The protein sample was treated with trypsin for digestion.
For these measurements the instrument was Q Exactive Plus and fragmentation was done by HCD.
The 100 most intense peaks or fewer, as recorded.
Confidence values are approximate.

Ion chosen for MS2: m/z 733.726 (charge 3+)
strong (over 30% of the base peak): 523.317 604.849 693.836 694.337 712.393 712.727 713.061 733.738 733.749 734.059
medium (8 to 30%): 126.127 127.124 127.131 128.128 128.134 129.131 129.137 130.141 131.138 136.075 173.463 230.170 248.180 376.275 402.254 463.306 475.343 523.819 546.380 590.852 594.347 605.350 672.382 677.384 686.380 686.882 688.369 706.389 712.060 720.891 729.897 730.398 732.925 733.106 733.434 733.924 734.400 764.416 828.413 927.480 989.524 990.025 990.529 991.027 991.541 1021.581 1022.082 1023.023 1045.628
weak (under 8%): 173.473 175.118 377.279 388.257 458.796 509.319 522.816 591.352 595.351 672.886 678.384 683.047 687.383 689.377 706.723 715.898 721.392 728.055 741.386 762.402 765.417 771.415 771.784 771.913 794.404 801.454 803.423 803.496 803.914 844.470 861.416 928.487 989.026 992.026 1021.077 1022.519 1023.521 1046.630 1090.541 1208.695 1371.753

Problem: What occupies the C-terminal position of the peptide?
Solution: Lysine, symbol K.

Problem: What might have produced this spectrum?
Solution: (+229.16)-K(+229.16)SELEYYSM(+15.99)MSK(+229.16) - 99%

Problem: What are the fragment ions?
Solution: 126.127 tag reporter, 127.124 tag reporter, 127.131 tag reporter, 128.128 tag reporter, 128.134 tag reporter, 129.131 tag reporter, 129.137 tag reporter, 130.141 tag reporter, 131.138 tag reporter, 136.075 imm Y, 230.170 intact tag, 376.275 y1, 377.279 y1 M+1, 402.254 b3++, 458.796 b4++, 463.306 y2, 523.317 b5++, 523.819 b5++ M+1, 594.347 y3, 595.351 y3 M+1, 604.849 b6++, 605.350 b6++ M+1, 677.384 y4-CH4SO, 678.384 y4-CH4SO M+1, 686.380 b7++, 686.882 b7++ M+1, 687.383 b7++ M+2, 712.393 precursor-CH4SO+++, 712.727 precursor-CH4SO+++ M+1, 713.061 precursor-CH4SO+++ M+2, 720.891 b8-H2O++, 721.392 b8-H2O++ M+1, 728.055 precursor-NH3+++, 729.897 b8++, 730.398 b8++ M+1, 741.386 y4, 764.416 y5-CH4SO, 765.417 y5-CH4SO M+1, 794.404 b9-H2O++, 803.496 b3, 828.413 y5, 927.480 y6-CH4SO, 928.487 y6-CH4SO M+1, 1045.628 b5, 1046.630 b5 M+1, 1090.541 y7-CH4SO, 1208.695 b6, 1371.753 b7

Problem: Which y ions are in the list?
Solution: y1, y2, y3, y4 and y5.

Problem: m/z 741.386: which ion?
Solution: The ion at m/z 741.386 is y4, corresponding to the last 4 residues (MMSK), charge 1+.

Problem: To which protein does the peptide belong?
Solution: 60S ribosomal protein l30-like protein (CTHT_0063820, G0SEI0, Chaetomium thermophilum), residues 56 to 67.

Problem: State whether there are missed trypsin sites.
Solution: 1 (after K1).